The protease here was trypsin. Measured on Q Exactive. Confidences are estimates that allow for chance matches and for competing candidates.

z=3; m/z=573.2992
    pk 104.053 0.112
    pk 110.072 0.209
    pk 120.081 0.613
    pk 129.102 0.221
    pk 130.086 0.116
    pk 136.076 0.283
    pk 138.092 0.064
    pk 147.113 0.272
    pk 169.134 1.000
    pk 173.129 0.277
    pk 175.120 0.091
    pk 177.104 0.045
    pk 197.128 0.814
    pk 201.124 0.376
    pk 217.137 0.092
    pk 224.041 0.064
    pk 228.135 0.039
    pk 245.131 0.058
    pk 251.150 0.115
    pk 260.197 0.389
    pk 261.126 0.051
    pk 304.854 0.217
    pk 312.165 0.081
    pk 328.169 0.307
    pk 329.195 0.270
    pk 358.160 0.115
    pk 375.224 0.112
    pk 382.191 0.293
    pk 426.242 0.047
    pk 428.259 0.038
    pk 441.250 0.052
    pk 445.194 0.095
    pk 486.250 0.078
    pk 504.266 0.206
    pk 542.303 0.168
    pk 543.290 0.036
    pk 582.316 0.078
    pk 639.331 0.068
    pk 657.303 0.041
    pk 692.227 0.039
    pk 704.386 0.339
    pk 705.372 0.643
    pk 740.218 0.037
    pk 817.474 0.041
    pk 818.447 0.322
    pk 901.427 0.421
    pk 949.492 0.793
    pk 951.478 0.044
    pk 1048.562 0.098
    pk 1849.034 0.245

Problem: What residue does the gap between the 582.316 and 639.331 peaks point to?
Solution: Gap 57.015: glycine (G), residue mass 57.021.

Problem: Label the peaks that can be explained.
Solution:
147.113,y1
260.197,y2
375.224,y3
504.266,y4
704.386,y6
817.474,y7
245.131,b2
382.191,b3
582.316,b5
639.331,b6
901.427,b8
129.102,y1-H2O
130.086,y1-NH3
486.250,y4-H2O
217.137,a2
358.160,internal IED
445.194,internal SIED
104.053,Imm-M
110.072,Imm-H
120.081,Imm-F

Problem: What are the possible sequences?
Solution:
* MLHLSGFDLSIEDLK [confident]

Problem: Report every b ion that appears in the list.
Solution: b2, b3, b5, b6 and b8.